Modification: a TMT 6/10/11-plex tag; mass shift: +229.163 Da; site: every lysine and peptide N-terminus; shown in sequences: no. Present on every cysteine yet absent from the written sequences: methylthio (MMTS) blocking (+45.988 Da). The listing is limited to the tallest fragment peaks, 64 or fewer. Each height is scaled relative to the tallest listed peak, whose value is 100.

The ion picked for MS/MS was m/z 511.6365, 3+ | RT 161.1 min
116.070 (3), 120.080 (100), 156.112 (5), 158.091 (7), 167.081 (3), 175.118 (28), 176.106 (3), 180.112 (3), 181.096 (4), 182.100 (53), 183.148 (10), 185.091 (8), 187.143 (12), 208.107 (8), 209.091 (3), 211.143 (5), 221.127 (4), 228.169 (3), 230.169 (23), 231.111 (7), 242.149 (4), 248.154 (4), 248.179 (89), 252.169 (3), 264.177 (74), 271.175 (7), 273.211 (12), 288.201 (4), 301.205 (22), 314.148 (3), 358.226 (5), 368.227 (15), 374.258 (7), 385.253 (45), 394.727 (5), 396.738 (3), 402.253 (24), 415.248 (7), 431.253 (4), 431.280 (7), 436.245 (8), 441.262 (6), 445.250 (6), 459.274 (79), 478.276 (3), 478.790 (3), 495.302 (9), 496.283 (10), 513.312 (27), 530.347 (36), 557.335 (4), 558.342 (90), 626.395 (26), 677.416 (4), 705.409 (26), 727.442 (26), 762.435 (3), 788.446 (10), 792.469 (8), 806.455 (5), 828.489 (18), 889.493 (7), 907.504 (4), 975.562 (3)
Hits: {"ATGVFTTLQPLR": "99%"}
Mods: only the fixed ones; Elemental formula: C67[13C]4H118N17[15N]O19; Explained intensity: 67%; Bonds covered: 11 of 11; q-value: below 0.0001; Observed mass: 1531.888 Da; Residues the ladder does not order: none
Explained peaks:
ion	m/z
imm F	120.080
y1-NH3+	158.091
y1+	175.118
PL-CO internal	183.148
PL internal	211.143
tag ion	230.169
LQ internal	242.149
y2-NH3+	271.175
a1+	273.211
y2+	288.201
b1+	301.205
y3-NH3+	368.227
a2+	374.258
y3+	385.253
b2+	402.253
a3+	431.280
b3-H2O+	441.262
b3+	459.274
y4-H2O+	495.302
y4-NH3+	496.283
y4+	513.312
a4+	530.347
b4+	558.342
y5+	626.395
a5+	677.416
b5+	705.409
y6+	727.442
b6-H2O+	788.446
b6+	806.455
y7+	828.489
b7-H2O+	889.493
b7+	907.504
y8+	975.562

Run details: Species in the dataset: Mus musculus and Rattus norvegicus. The proteins had been digested by trypsin. The instrument in this experiment was Q Exactive HF.